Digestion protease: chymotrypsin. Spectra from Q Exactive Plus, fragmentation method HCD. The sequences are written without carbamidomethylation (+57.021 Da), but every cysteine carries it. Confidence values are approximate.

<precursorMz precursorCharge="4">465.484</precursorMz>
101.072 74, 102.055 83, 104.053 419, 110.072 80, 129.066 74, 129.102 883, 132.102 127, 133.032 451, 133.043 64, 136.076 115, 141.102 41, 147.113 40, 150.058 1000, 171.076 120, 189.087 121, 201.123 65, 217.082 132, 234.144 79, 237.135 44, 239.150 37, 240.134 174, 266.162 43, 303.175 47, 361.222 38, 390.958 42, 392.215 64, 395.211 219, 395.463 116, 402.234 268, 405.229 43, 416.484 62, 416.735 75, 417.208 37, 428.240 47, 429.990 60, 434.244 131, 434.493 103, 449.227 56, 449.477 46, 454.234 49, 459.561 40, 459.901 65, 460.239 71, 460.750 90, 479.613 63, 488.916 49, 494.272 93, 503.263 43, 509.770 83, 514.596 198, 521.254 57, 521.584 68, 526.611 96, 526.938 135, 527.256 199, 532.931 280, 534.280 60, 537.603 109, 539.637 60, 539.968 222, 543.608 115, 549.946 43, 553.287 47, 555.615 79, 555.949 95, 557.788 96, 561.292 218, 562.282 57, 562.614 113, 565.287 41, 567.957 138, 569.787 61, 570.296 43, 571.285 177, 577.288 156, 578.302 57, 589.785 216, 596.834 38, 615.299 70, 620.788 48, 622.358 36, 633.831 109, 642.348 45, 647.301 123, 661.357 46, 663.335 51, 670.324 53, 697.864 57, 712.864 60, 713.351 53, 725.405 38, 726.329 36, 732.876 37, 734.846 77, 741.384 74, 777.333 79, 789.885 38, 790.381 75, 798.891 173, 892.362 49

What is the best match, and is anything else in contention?
KEVHKVQECKQSDIM
Estimated probability: 99%

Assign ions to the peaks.
imm(Q) (101.07) | imm(E) (102.06) | imm(M) (104.05) | imm(H) (110.07) | imm(C(cam)) (133.04) | y1+ (150.06) | b2-H2O+ (240.13) | b5-NH3++ (303.18) | b6++ (361.22) | b7-NH3++ (416.74) | b4+ (494.27) | b13+++ (532.93) | b9++ (569.79) | b10++ (633.83) | b11++ (697.86) | b12++ (741.38) | b13-H2O++ (789.89) | b13-NH3++ (790.38) | b13++ (798.89)

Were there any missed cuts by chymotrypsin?
No.

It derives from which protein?
Pleckstrin homology domain-containing family A member 1 (PLEKHA1, Q9HB21), residues 238 to 252.

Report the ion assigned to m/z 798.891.
That peak, m/z 798.891, is b13++: the first 13 residues (KEVHKVQECKQSD), charge 2+.